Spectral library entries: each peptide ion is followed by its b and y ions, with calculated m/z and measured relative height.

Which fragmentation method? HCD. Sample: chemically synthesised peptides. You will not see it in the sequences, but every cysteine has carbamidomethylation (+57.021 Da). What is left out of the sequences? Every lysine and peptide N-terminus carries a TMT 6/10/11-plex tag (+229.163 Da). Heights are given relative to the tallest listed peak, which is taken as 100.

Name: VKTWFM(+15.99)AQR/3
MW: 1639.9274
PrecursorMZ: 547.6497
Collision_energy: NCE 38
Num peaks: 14
175.119 98 y1
303.178 7 y2
329.239 22 b1
343.752 24 b2(2+)
374.215 17 y3
394.276 39 b3(2+)
487.315 83 b4(2+)
560.850 100 b5(2+)
634.367 37 b6(2+)
656.855 11 y8(2+)
668.318 7 y5
669.886 15 b7(2+)
733.915 11 b8(2+)
973.624 4 b4

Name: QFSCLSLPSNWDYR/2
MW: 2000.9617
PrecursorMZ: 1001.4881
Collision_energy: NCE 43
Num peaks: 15
175.119 35 y1
338.182 100 y2
358.229 46 b1
453.209 4 y3
505.297 17 b2
592.329 12 b3
639.289 2 y4
752.360 19 b4
840.363 2 y6
865.444 11 b5
937.416 9 y7
952.476 16 b6
1050.500 2 y8
1065.560 3 b7
1137.532 3 y9

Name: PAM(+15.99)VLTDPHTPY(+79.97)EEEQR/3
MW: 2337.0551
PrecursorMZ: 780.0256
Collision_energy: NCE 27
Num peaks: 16
175.119 2 y1
303.178 4 y2
432.220 1 y3
515.698 2 y7(2+)
561.263 1 y4
566.221 2 y8(2+)
604.321 6 b9(2+)
634.751 3 y9(2+)
644.364 1 b4
654.845 9 b10(2+)
683.277 100 y10(2+)
757.448 1 b5
973.523 58 b7
1018.450 1 b15(2+)
1030.388 16 y7
1131.435 8 y8

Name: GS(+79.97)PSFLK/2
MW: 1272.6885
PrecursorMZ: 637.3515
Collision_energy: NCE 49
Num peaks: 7
287.192 100 b1
376.276 84 y1
454.190 4 b2
489.360 31 y2
636.428 15 y3
723.460 7 y4
820.513 13 y5

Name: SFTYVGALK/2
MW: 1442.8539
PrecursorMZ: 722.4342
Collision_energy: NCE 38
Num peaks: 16
317.202 77 b1
376.276 100 y1
464.271 49 b2
489.360 46 y2
560.397 23 y3
565.318 64 b3
617.418 99 y4
716.487 44 y5
728.382 69 b4
827.450 37 b5
879.550 22 y6
884.472 27 b6
955.509 32 b7
980.598 18 y7
1068.593 14 b8
1127.666 12 y8